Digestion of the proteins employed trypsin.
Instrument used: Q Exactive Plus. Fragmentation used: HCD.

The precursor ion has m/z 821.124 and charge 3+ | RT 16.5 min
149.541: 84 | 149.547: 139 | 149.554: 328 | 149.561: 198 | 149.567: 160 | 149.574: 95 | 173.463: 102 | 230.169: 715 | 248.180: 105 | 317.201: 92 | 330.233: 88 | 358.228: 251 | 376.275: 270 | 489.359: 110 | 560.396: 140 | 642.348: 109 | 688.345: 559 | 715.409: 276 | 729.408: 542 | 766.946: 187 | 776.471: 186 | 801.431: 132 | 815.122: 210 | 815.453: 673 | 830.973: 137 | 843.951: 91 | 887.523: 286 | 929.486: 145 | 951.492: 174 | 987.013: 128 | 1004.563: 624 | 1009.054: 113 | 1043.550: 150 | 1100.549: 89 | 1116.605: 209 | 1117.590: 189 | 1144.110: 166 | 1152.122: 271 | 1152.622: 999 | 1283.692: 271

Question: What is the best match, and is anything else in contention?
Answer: (tmt)-SQQDIQGNK(tmt)PMSEALK(tmt) (99%)

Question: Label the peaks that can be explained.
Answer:
230.169	intact tag
317.201	b1
376.275	y1
489.359	y2
560.396	y3
688.345	b4
729.408	b9^2
766.946	y10^2
776.471	y5
801.431	b5
815.122	parent-H2O^3
815.453	parent-NH3^3
830.973	y11^2
887.523	y12^2
929.486	b6
951.492	b13^2
987.013	b14^2
1004.563	y7
1009.054	y14^2
1043.550	b15^2
1100.549	b8

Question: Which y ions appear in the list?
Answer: y1, y2, y3, y5, y7, y10, y11, y12 and y14.

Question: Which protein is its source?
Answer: dynamin GTPase (CTHT_0059440, G0SER5, Chaetomium thermophilum), residues 243 to 258.

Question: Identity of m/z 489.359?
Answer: Assignment for m/z 489.359: y2, i.e. the last 2 residues (LK), charge 1+.